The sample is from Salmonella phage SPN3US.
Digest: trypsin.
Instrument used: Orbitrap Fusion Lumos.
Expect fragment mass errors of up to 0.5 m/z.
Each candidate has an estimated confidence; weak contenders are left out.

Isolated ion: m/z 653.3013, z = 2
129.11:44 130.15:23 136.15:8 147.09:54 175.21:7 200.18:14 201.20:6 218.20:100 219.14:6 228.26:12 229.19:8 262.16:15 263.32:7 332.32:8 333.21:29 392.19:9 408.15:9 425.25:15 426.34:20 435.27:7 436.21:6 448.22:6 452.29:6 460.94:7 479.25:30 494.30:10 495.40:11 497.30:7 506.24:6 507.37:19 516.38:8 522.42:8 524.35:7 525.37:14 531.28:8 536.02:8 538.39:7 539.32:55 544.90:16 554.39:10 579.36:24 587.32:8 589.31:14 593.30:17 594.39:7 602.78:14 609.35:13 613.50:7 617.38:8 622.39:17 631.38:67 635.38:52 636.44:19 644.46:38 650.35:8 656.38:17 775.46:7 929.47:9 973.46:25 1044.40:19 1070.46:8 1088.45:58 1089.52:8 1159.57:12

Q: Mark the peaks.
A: y1 at 147.09, y2 at 218.20, y3 at 333.21, y4 at 448.22, y6 at 650.35, y10++ at 554.39, y11++ at 602.78, b6 at 656.38, b9 at 973.46, b10 at 1088.45, b10++ at 544.90, b11 at 1159.57, y1-H2O at 129.11, y2-H2O at 200.18, y5-H2O at 531.28, b5-NH3 at 524.35, b10-H2O at 1070.46, a3 at 228.26, p-H2O++ at 644.46

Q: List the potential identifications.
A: TPGREDTTDDAK - 0.99

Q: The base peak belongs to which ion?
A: m/z 218.20 is assigned as y2, that is, the last 2 residues (AK), charge 1+.

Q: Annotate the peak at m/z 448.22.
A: The ion y4 accounts for m/z 448.22: the last 4 residues (DDAK), charge 1+.